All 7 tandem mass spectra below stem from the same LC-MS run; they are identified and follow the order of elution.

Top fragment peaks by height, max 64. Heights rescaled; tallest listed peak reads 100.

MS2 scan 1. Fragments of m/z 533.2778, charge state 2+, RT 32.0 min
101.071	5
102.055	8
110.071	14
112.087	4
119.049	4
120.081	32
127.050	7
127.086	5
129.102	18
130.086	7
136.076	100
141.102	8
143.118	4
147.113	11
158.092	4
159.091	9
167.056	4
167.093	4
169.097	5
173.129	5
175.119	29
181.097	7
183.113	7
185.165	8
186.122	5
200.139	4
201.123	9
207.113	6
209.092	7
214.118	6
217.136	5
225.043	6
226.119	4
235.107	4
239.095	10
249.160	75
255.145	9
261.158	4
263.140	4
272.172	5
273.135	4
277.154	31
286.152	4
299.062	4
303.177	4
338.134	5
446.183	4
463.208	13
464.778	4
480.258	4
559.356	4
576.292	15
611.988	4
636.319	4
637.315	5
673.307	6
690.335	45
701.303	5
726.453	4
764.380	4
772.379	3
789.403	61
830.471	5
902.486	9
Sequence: YLVNLC[+57.0215]QR
Confidence: almost certain
Formula: C46H76N14O13S | Precursor mass error: -2.5 ppm | Residues the ladder does not order: none
Peak labels: immonium Y 136.076, a2 249.160, y6 789.403, y5 690.335, b2 277.154, y1 175.119, y4 576.292, y3 463.208, y7 902.486, y5-NH3 673.307, internal VN 214.118, immonium Q 101.071, internal VN-CO 186.122, y1-NH3 158.092, y3-NH3 446.183, immonium R-NH3 112.087, y2 303.177, y2-NH3 286.152, y6-NH3 772.379

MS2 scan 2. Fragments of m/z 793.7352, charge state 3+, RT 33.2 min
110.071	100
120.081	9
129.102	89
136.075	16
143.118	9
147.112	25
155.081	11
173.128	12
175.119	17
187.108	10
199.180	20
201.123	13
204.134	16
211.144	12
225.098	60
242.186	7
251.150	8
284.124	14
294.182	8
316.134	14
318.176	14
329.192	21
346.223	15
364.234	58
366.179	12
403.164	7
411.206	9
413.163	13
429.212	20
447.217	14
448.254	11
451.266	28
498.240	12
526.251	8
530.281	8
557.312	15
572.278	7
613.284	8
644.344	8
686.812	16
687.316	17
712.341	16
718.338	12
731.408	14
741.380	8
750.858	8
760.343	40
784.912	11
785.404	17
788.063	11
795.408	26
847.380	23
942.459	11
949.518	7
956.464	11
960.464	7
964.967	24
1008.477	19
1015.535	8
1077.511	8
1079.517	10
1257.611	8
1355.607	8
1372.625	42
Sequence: LIHSPMSLKPGEELSPTDENGK
Confidence: almost certain
Formula: C102H167N27O36S | Precursor mass error: +2.1 ppm | Residues the ladder does not order: P5-L8, P10-E13, P16-D18
Peak labels: immonium H 110.071, y1-H2O 129.102, internal HS 225.098, b3 364.234, y13 1372.625, y7 760.343, b4 451.266, y1 147.112, y18(2+) 964.967, y8 847.380, y4-H2O 429.212, a2 199.180, y19(2+) 1008.477, y13(2+) isotope 687.316, y13(2+) 686.812, y2 204.134, b3-H2O 346.223, internal PMSLK 557.312, y3 318.176, internal PGE 284.124, y4 447.217, internal SPM 316.134, internal PGEE 413.163, internal SL 201.123, internal SL-CO 173.128, y20(3+) 718.338, y18-NH3(2+) 956.464, y9-H2O 942.459, internal PG 155.081, parent-NH3(3+) 788.063, y2-NH3 187.108, b20-H2O(2+) 1079.517, internal PGEEL 526.251, internal IH 251.150, y14(2+) 750.858, internal PGEELS 613.284, y13-NH3 1355.607, internal SPMS 403.164, y9 960.464, internal LK 242.186

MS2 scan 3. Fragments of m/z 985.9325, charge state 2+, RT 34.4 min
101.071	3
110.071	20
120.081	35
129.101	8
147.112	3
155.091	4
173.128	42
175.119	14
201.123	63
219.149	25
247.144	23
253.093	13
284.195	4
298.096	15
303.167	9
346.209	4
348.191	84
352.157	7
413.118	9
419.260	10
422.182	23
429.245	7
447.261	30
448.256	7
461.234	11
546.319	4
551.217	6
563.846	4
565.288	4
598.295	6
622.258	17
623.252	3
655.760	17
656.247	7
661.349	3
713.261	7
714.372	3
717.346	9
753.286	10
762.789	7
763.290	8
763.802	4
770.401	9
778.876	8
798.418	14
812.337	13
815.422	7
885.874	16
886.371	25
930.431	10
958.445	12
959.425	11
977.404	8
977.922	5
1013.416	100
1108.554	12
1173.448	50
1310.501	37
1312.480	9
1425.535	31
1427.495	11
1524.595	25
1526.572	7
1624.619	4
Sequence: TVFVVDHC[+57.0215]PYMAESC[+57.0215]R
Confidence: almost certain
Formula: C84H127N23O26S3 | Precursor mass error: +1.0 ppm | Residues the ladder does not order: T1-V2, P9-M11, S14-C15
Peak labels: y8 1013.416, b3 348.191, b2 201.123, y9 1173.448, a2 173.128, y10 1310.501, immonium F 120.081, y11 1425.535, b4 447.261, y14(2+) isotope 886.371, y12 1524.595, internal VF-CO 219.149, y3 422.182, internal VF 247.144, immonium H 110.071, y5 622.258, y10(2+) 655.760, y14(2+) 885.874, internal HC[+57.0215] 298.096, b7 798.418, y1 175.119, y13(2+) 812.337, internal DH 253.093, b8 958.445, parent-NH3(2+) 977.404, y11(2+) 713.261, b4-H2O 429.245, y4 551.217, internal VFV 346.209, b5 546.319, b6 661.349

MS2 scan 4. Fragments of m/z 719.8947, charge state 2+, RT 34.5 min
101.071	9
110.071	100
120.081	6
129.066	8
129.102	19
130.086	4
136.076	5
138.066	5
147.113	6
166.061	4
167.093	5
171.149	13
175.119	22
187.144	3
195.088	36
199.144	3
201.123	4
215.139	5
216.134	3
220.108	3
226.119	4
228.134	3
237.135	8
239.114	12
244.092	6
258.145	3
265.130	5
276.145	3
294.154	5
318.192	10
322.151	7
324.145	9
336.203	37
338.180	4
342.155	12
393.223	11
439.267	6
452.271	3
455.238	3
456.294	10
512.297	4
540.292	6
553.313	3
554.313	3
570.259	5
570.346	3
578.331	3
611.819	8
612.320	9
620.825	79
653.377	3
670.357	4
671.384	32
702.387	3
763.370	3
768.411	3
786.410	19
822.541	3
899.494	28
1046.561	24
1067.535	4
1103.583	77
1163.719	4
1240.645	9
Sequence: VVHGFLDTNPAIR
Confidence: almost certain
Formula: C65H103N19O18 | Precursor mass error: +1.4 ppm | Residues the ladder does not order: T8-N9, P10-I12
Peak labels: immonium H 110.071, y11(2+) 620.825, y10 1103.583, b3 336.203, internal HG 195.088, y6 671.384, y8 899.494, y9 1046.561, y1 175.119, y7 786.410, a2 171.149, internal HGF 342.155, b4 393.223, y4 456.294, b3-H2O 318.192, y11 1240.645, y11-H2O(2+) isotope 612.320, y11-H2O(2+) 611.819, internal VH 237.135, immonium F 120.081, b5 540.292, y4-NH3 439.267, internal VHG 294.154, internal HG-CO 167.093, a5 512.297, y12(2+) 670.357, internal HGFL 455.238, b6 653.377, b2 199.144, y5-NH3 553.313, b7 768.411

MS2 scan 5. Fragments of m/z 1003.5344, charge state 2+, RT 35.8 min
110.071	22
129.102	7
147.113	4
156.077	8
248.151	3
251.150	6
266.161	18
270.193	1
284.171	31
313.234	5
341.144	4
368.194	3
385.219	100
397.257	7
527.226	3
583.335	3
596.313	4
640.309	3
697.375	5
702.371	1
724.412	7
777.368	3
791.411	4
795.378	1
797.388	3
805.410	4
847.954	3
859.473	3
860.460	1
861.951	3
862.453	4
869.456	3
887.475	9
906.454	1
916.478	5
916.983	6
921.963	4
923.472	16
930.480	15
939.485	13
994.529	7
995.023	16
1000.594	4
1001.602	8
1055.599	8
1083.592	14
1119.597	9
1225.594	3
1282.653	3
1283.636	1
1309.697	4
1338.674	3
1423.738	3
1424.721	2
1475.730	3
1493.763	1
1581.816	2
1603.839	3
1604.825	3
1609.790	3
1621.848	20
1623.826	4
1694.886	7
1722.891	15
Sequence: RLDPNKYPVPENWLHK
Confidence: almost certain
Formula: C93H140N26O24 | Precursor mass error: +0.4 ppm | Residues the ladder does not order: R1-L2, P4-N5, P8-V9, P10-E11
Peak labels: b3 385.219, y2 284.171, immonium H 110.071, y13 1621.848, y2-H2O 266.161, y7 923.472, parent-NH3(2+) 995.023, b15(2+) 930.480, b14 1722.891, b9 1083.592, y9 1119.597, b7 887.475, a9 1055.599, y1-H2O 129.102, parent-H2O(2+) 994.529, b6 724.412, y3 397.257, y15-H2O(2+) isotope 916.983, internal LH 251.150, y5 697.375, y15-H2O(2+) 916.478, b15-NH3(2+) 921.963, internal PEN 341.144, b11 1309.697, b13(2+) 805.410, b5 596.313, b14(2+) isotope 862.453, y1 147.113, a7 859.473, b13 1609.790, y4 583.335, b3-NH3 368.194, internal PENW 527.226, y10 1282.653, y13-NH3 1604.825, b7-H2O 869.456, b14(2+) 861.951, internal PENWL 640.309, y13-H2O 1603.839, b12 1423.738, internal PENWLH 777.368, a13 1581.816, y7-NH3 906.454, b2 270.193

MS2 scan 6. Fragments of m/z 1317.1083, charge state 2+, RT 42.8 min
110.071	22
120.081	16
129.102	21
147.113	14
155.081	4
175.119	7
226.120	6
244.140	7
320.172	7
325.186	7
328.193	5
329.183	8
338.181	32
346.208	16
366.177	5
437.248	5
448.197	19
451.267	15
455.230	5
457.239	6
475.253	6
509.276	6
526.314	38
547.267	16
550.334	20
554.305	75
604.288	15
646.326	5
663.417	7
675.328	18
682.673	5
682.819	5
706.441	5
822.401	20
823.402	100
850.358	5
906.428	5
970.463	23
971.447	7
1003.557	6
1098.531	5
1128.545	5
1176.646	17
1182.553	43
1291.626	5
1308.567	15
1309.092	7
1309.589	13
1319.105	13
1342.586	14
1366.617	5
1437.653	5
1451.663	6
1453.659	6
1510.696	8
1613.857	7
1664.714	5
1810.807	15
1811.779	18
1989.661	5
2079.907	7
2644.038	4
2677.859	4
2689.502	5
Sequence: RSPNVPGDFPDC[+57.0215]PAGMLFAEEQAK
Confidence: almost certain
Formula: C114H173N31O37S2 | Precursor mass error: -1.1 ppm | Residues the ladder does not order: R1-S2, P3-N4, P6-D8, P10-D11, P13-A14, G15-L17, Q22-A23
Peak labels: b8 823.402, b5 554.305, b11 1182.553, b9 970.463, y1-H2O 129.102, y7 822.401, y6 675.328, y3 346.208, immonium F 120.081, y16 1810.807, y5 604.288, b12 1342.586, y1 147.113, y3-NH3 329.183, b14 1510.696, b18-NH3(2+) 971.447, b2 244.140, y19 2079.907, y13 1451.663, y4-H2O 457.239, y4 475.253, internal PAG 226.120, y12(2+) 646.326, y12 1291.626, b4 455.230, b17(2+) 906.428, internal PG 155.081

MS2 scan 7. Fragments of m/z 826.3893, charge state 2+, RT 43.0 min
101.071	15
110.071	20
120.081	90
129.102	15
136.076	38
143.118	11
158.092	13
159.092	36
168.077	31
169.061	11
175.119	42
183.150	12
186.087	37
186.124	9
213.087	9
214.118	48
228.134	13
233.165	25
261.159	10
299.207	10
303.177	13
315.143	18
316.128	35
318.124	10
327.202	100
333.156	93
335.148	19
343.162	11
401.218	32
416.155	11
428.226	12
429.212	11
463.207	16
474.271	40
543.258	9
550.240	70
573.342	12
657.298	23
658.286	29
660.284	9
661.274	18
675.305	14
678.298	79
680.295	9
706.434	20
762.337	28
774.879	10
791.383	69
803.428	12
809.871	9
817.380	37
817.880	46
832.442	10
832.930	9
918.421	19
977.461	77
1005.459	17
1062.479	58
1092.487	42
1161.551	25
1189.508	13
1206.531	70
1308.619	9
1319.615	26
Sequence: QGFINDWLQSQC[+57.0215]R
Confidence: almost certain
Formula: C71H106N22O22S | Precursor mass error: +4.1 ppm | Residues the ladder does not order: Q1-G2
Peak labels: b3 333.156, immonium F 120.081, y5 678.298, y7 977.461, y9 1206.531, y4 550.240, y6 791.383, parent-NH3(2+) 817.880, y8 1092.487, y1 175.119, parent-H2O(2+) 817.380, b2 186.087, immonium W 159.092, b3-NH3 316.128, b2-H2O 168.077, b6-NH3 658.286, y10 1319.615, internal FI-CO 233.165, b6-H2O 657.298, y2 335.148, b3-H2O 315.143, y5-NH3 661.274, y3 463.207, a1 101.071, b6 675.305, a2 158.092, internal IN 228.134, y9-NH3 1189.508, b4-H2O 428.226, internal IND 343.162, b4-NH3 429.212, internal NDW 416.155, b2-NH3 169.061, y2-NH3 318.124, internal FI 261.159, y5-H2O 660.284, b5-NH3 543.258

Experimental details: Sample source (organism): Homo sapiens. The sample: run type: fraction series; strain: HCCLM3; material: cells; health: hepatocellular carcinoma; method: Q Exactive, data-dependent LC-MS/MS. MS2 fragmentation method: HCD.